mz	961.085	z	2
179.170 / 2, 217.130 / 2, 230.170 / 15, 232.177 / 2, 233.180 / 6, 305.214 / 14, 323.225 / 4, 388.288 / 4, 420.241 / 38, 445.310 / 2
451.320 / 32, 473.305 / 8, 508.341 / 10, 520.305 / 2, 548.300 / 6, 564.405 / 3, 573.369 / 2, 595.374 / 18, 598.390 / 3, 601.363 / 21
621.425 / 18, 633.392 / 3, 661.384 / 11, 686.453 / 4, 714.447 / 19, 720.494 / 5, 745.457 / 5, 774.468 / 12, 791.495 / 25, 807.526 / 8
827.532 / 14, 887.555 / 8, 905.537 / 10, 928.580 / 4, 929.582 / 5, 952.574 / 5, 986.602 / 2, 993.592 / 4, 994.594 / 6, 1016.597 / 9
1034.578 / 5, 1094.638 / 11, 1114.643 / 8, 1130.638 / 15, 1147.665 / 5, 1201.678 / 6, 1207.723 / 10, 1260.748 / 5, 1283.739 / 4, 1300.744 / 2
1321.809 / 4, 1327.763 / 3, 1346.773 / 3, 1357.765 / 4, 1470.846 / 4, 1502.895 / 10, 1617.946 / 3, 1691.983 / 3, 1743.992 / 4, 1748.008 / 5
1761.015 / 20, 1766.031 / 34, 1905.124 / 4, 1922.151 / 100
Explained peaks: 451.320 [y1 +K(+304.21)]; 564.405 [y2 +I]; 621.425 [y3 +G]; 720.494 [y4 +V]; 807.526 [y5 +S]; 993.592 [y7 +GE]; 1094.638 [y8 +T]; 1207.723 [y9 +L]; 473.305 [b2 +(+304.21)-PA]; 601.363 [b3 +Q]; 714.447 [b4 +I]; 827.532 [b5 +L]; 928.580 [b6 +T]; 1114.643 [b8 +GE]; 1201.678 [b9 +S]; 1300.744 [b10 +V]; 1357.765 [b11 +G]; 1470.846 [b12 +I]; 445.310 [a2]; 573.369 [a3]; 686.453 [a4]; 952.574 [prec-17(2+)]; 305.214 [tag ion]; 929.582 [b6 iso1]
Best hit: (+304.21)-PAQILTGESVGIK(+304.21) (prob. 99%)
Modifications: a TMTpro tag on the N-terminus and a TMTpro tag on K13; Matched intensity: 33%; Cleavages seen: 10 of 12; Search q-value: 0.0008; Observed mass: 1920.155 Da; Order not shown by the fragments: P1-A2, G7-E8

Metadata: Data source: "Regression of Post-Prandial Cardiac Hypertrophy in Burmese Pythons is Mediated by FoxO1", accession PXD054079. Species of origin: Python bivittatus. The sample: material: heart ventricle tissue; mixed: pooled feeding timepoints (TMT multiplex). The digestion used trypsin. Instrument | Q Exactive HF-X. Multiply charged fragments may be listed at their singly charged m/z, since the data were charge-deconvoluted.